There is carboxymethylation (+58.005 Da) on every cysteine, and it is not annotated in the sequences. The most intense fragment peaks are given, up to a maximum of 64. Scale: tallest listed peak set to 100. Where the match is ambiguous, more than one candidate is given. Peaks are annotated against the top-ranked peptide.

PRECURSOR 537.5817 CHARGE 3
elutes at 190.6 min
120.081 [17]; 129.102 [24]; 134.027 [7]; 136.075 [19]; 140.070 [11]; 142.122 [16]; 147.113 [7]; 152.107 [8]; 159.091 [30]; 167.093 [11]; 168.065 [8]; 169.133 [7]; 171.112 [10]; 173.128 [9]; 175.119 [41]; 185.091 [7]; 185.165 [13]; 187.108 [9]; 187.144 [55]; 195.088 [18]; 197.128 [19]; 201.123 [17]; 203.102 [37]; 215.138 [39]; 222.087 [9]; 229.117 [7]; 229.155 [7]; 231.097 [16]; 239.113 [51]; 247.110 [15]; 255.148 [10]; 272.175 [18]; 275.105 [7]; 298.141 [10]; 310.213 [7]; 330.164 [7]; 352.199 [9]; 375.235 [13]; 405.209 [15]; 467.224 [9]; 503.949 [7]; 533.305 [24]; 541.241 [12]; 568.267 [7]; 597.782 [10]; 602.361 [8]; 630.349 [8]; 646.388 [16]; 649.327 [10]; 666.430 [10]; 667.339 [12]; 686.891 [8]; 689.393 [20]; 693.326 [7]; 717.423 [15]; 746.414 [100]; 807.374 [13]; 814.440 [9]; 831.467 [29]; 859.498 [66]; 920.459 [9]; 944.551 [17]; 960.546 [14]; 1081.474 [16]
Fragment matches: 175.119 [y1], 693.326 [y5], 807.374 [y6], 920.459 [y7], 1081.474 [y8], 541.241 [y8^2], 597.782 [y9^2], 231.097 [b2], 203.102 [a2], 159.091 [Imm-W]
Best match: TEWLCLNCQTKR (confidence 99%)
Mods: only the fixed ones; Molecular formula: C67H107N19O23S2; Cleavages seen: 7 of 11; Observed mass: 1609.723 Da; Order not shown by the fragments: T1-E2, C8-K11
Likely co-fragmented peptide: THIDTVINALKTER, charge 3, m/z 537.63; its peaks: 239.113 [b2], 352.199 [b3], 405.209 [y3], 467.224 [b4], 533.305 [y4], 568.267 [b5], 646.388 [y5], 667.339 [b6], 717.423 [y6], 831.467 [y7], 944.551 [y8]

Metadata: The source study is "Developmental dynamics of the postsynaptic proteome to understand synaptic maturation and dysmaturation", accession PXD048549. Species listed for the study: Callithrix jacchus and Mus musculus. Sample details: health: normal; time: adult; extract: postsynaptic density fraction. The protease used was trypsin. Instrument and fragmentation method: Q Exactive HF-X, HCD.